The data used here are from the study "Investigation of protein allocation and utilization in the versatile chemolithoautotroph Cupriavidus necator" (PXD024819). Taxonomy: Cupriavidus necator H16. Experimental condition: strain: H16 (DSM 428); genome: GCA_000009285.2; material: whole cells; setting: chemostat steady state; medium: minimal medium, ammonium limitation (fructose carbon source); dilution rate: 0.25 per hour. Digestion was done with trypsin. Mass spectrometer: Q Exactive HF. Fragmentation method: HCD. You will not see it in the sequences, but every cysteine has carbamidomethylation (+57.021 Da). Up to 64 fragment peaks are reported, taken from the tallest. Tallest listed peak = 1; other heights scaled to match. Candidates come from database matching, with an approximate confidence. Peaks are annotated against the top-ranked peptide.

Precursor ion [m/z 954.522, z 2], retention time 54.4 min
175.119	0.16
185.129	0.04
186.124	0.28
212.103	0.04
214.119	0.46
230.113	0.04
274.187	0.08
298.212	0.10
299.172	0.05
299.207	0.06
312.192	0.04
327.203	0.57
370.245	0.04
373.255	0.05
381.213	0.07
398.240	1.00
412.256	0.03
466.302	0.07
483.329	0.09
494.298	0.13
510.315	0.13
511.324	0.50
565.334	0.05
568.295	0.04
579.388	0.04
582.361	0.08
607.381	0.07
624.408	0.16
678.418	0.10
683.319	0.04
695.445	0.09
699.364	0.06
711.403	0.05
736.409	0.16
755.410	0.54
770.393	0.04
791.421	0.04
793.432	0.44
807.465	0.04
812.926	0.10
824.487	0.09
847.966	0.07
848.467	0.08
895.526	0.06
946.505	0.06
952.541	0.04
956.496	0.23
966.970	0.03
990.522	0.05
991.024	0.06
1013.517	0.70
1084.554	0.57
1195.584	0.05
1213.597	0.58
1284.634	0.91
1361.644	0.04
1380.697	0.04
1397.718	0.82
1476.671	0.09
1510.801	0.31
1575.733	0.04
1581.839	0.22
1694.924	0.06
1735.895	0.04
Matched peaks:
y1 +R	175.119
y2 +V	274.187
y3 +V	373.255
y4 +H	510.315
y6 +PE	736.409
y7 +G	793.432
y8 +Y	956.496
y9 +G	1013.517
y10 +A	1084.554
y11 +E	1213.597
y12 +A	1284.634
y13 +L	1397.718
y13++	699.364
y14 +I	1510.801
y15 +A	1581.839
y15++	791.421
y16 +L	1694.924
y16++	847.966
b2 +NV	214.119
b3 +L	327.203
b4 +A	398.240
b5 +I	511.324
b6 +L	624.408
b7 +A	695.445
b8 +E	824.487
b9 +A	895.526
b10 +G	952.541
y11-H2O	1195.584
b4-NH3	381.213
b5-NH3	494.298
b6-NH3	607.381
b7-NH3	678.418
b8-NH3	807.465
a2	186.124
a3	299.207
a4	370.245
a5	483.329
int(LA)	185.129
int(LAI)	298.212
y16++ isotope	848.467
Candidate: NVLAILAEAGYGPEHVVR (very high, 99%)
PTMs: none
Monoisotopic mass: 1907.0265 Da
Explained intensity: 85%
Bond coverage: 15 of 17
Protein match: Endoribonuclease (H16_B1208, Q0K1X6)
Location: 59-76
Taxon: Cupriavidus necator